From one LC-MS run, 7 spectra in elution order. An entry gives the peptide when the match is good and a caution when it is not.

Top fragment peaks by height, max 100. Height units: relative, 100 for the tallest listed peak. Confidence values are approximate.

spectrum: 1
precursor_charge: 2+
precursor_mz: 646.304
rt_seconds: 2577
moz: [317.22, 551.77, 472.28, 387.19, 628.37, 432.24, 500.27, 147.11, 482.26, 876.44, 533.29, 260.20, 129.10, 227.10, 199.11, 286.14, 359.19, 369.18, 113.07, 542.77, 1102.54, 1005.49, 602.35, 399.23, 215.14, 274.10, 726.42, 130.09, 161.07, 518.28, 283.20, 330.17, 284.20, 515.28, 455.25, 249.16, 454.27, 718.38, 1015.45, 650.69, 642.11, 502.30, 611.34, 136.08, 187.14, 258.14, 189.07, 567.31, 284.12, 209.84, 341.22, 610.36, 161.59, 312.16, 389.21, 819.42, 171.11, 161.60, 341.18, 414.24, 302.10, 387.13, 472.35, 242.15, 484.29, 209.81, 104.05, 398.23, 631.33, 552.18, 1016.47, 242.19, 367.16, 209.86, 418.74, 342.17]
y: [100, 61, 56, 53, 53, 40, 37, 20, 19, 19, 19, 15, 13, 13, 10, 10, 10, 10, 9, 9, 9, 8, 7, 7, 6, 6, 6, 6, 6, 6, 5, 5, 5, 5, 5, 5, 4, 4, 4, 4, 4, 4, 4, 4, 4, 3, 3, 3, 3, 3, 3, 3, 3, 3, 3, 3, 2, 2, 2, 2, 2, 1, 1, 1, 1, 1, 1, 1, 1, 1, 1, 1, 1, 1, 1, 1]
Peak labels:
y1 +K: 147.11
y4 +GGQ: 389.21
y5 +L: 502.30
y6 +E: 631.33
y7 +S: 718.38
y8 +T: 819.42
y9 +G: 876.44
y10 +E: 1005.49
y11 +P: 1102.54
y11^2: 551.77
b2 +GM: 189.07
y1-H2O: 129.10
y1-NH3: 130.09
y2-NH3: 258.14
y11-H2O^2: 542.77
a2: 161.07
int(PEG): 284.12
int(SEL-H2O): 312.16
int(SEL): 330.17
int(SELG): 387.19
Imm-M: 104.05
Putative IDs:
1) GMPEGTSELGGQK picked at isotope +1 (99%)

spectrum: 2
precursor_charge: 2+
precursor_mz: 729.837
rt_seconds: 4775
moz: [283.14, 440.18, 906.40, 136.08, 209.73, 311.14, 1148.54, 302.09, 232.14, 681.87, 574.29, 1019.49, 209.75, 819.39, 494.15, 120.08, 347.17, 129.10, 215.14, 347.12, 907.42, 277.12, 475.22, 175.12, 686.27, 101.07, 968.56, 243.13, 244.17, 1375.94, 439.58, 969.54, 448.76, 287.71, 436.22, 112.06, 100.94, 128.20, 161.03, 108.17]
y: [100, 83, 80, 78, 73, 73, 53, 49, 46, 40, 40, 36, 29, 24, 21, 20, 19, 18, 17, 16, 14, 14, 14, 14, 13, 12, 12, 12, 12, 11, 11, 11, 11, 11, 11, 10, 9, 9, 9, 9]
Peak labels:
y1 +R: 175.12
y2 +G: 232.14
y3 +N(deam): 347.17
y4 +Q: 475.22
y5 +V: 574.29
y7 +NM: 819.39
y8 +S: 906.40
y9 +I: 1019.49
y10 +E: 1148.54
b2 +YF: 311.14
b3 +E: 440.18
a2: 283.14
int(EI-CO): 215.14
int(EI): 243.13
int(FE): 277.12
Imm-Q: 101.07
Imm-F: 120.08
Imm-Y: 136.08
Putative IDs:
1) YFEISNMVQN(deam)GR (99%)

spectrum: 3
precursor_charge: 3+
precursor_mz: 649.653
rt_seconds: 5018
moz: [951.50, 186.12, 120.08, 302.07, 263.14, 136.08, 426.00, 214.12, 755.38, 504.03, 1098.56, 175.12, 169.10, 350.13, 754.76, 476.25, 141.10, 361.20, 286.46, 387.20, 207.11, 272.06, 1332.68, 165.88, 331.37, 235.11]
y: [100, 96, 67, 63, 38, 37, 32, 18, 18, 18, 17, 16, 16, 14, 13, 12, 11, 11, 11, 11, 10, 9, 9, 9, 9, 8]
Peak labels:
y1 +R: 175.12
y6: 755.38
y8 +PV: 951.50
y8^2: 476.25
y9 +F: 1098.56
y11 +SF: 1332.68
b2 +NV: 214.12
a2: 186.12
int(SF-CO): 207.11
int(SF): 235.11
Imm-F: 120.08
Putative IDs:
1) NVDGEVSFFPVSENIHR picked at isotope +1 (90%)

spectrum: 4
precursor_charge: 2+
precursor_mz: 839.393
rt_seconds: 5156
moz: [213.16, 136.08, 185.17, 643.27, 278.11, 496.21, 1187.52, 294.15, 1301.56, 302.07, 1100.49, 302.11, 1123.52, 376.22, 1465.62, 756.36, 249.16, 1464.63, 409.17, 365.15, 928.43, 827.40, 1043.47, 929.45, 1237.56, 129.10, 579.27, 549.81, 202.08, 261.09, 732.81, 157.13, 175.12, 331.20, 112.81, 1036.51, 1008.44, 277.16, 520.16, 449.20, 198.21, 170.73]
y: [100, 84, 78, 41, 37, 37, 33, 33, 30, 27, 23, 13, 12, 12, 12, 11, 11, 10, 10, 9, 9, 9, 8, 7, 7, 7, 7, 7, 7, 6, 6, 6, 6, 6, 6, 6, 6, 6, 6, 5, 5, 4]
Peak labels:
y2 +M(ox)K: 294.15
y3 +D: 409.17
y4 +S: 496.21
y5 +F: 643.27
y6 +L: 756.36
y7 +A: 827.40
y8 +T: 928.43
y9 +D: 1043.47
y10 +G: 1100.49
y11 +S: 1187.52
y12 +N: 1301.56
y13 +Y: 1464.63
b2 +VL: 213.16
b3 +Y: 376.22
y1-H2O: 129.10
y11-CH4SO: 1123.52
y12-CH4SO: 1237.56
a2: 185.17
int(NS): 202.08
int(LY-CO): 249.16
int(LY): 277.16
int(YN): 278.11
int(YNS): 365.15
Imm-Y: 136.08
y13 iso1: 1465.62
Putative IDs:
1) VLYNSGDTALFSDM(ox)K picked at isotope +1 (99%)

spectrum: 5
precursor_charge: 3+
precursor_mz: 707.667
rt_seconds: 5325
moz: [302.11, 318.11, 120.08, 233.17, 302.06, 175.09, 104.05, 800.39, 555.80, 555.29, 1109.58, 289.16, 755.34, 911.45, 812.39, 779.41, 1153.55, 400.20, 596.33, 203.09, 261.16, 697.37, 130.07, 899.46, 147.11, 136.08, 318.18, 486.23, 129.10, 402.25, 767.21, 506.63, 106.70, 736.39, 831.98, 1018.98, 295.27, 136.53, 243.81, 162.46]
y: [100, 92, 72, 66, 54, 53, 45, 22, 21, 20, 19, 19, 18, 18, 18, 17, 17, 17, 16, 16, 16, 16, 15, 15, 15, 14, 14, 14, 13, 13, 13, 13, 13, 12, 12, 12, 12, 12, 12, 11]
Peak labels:
y3 +GGR: 289.16
y4 +L: 402.25
y7 +NM(ox)H: 800.39
y8 +V: 899.46
y10^2 +PL: 555.29
b2 +MA: 203.09
b3 +D: 318.11
a2: 175.09
Imm-M: 104.05
Imm-F: 120.08
Putative IDs:
1) MADMNFVSNPLVNM(ox)HLGGR picked at isotope +2 (80%)
2) MADMN(deam)FVSNPLVNM(ox)HLGGR picked at isotope +1 (5%)
Deamidation and a 13C precursor both add about 1 Da.

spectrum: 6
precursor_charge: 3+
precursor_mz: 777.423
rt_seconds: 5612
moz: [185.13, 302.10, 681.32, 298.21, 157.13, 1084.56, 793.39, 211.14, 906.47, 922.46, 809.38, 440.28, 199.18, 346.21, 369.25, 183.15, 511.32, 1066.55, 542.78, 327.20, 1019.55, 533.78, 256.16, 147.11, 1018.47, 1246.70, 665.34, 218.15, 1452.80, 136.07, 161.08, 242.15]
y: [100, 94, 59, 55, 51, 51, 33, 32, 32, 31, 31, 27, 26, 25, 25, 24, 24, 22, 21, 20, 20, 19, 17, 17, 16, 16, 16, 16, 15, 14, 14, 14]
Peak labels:
y1 +K: 147.11
y2 +A: 218.15
y4 +GA: 346.21
y7 +TSM(ox): 681.32
y8 +Q: 809.38
y9 +I: 922.46
b2 +AI: 185.13
b3 +L: 298.21
b4 +A: 369.25
b5 +A: 440.28
b6 +A: 511.32
b11: 1084.56
b11-H2O: 1066.55
a2: 157.13
int(PI-CO): 183.15
int(PI): 211.14
int(IQ): 242.15
int(LAA): 256.16
int(LAAA): 327.20
Putative IDs:
1) AILAAAQETNTPILIQTSM(ox)GAAK picked at isotope +1 (98%)

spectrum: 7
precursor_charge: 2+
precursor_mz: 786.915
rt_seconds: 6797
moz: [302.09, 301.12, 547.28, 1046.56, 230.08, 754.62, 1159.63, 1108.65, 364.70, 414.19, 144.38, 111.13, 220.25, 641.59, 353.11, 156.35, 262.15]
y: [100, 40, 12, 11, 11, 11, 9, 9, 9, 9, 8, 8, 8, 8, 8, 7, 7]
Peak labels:
y2 +SR: 262.15
y5 +GLD: 547.28
y10: 1046.56
y11 +L: 1159.63
b2 +DN: 230.08
b3 +A: 301.12
b4 +I: 414.19
Putative IDs:
1) DNAILLN(deam)AISGLDSR (55%)

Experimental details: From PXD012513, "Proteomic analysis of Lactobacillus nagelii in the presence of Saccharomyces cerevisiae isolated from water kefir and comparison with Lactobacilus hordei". Recorded for this sample: organism: Liquorilactobacillus hordei; strain: TMW 1.1822; material: whole culture cells; treatment: none (single culture); time: 10 hour; medium: water kefir medium. Digestion enzyme: trypsin. Fragmentation: HCD; instrument: Q Exactive HF.